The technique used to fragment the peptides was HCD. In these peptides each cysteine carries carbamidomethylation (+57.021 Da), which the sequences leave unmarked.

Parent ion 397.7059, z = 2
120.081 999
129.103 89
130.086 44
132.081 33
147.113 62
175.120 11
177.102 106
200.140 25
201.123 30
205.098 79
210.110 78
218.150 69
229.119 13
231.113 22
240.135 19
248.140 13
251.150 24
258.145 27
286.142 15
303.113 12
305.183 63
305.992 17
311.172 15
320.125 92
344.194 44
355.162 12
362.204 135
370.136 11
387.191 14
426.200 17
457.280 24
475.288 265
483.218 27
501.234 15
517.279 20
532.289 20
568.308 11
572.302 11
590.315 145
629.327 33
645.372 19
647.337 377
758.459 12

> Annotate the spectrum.
120.081 Imm-F; 129.103 y1-18; 130.086 y1-17; 147.113 y1; 177.102 a2; 200.140 y2-18; 201.123 y2-17; 205.098 b2; 218.150 y2; 229.119 internal DL; 240.135 internal LGS-18; 258.145 internal LGS; 286.142 internal GDL; 305.183 y3; 320.125 b3; 344.194 y4-18; 362.204 y4; 457.280 y5-18; 475.288 y5; 572.302 y6-18; 590.315 y6; 629.327 y7-18; 647.337 y7

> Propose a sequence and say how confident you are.
FGDLGSAK
Confidence: firm

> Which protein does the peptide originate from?
Arf-GAP domain and FG repeat-containing protein 2 (AGFG2, O95081), residues 437 to 444.

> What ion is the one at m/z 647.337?
The identity of the m/z 647.337 peak is y7: the last 7 residues (GDLGSAK), charge 1+.

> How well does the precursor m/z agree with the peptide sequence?
The calculated m/z is 397.7058, so the error is +0.3 ppm.